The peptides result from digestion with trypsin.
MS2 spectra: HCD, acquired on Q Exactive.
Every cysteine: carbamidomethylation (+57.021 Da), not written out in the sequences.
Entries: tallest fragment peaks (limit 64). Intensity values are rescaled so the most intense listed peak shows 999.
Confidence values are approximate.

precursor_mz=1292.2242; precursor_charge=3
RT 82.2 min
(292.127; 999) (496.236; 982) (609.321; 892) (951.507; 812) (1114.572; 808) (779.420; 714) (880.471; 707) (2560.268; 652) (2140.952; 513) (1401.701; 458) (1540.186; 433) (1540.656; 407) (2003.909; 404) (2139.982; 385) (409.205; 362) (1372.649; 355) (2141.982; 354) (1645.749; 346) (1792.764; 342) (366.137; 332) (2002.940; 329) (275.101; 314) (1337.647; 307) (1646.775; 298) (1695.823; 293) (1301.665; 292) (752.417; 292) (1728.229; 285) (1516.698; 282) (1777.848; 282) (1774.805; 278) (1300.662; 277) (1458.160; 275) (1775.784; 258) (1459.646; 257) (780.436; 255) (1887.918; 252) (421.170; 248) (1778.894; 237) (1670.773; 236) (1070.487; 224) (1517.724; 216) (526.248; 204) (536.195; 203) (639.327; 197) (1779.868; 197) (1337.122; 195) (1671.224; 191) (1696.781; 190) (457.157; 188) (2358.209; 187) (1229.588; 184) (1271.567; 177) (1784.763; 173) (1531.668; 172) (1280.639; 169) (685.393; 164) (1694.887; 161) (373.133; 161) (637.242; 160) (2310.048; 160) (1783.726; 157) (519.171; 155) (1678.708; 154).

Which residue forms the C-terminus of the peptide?
Lysine [K].

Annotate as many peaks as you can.
m/z 292.127: b2
m/z 496.236: y4
m/z 609.321: y5
m/z 951.507: y9
m/z 1114.572: y10
m/z 779.420: y7
m/z 880.471: y8
m/z 1401.701: y12
m/z 2139.982: y18
m/z 409.205: y3
m/z 1645.749: y14
m/z 275.101: b2-NH3
m/z 1301.665: y11 isotope
m/z 1774.805: y15
m/z 1300.662: y11
m/z 1458.160: y27++
m/z 421.170: b3
m/z 1070.487: y18++
m/z 536.195: b4
m/z 373.133: internal QED
m/z 637.242: b5
m/z 519.171: b4-NH3

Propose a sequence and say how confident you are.
YQEDTCYGDAGSAFAVHDLEEDTWYATGILSFDK (99%)

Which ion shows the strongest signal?
The ion b2 gives the peak at m/z 292.127; it corresponds to the first 2 residues (YQ), charge 1+.

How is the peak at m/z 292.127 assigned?
Ion b2 is the peak at m/z 292.127: the first 2 residues (YQ), charge 1+.

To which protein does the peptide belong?
Haptoglobin (HP, P00738), residues 346 to 379.

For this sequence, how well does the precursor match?
That is an error of -3.1 ppm, since the calculated m/z is 1292.2282.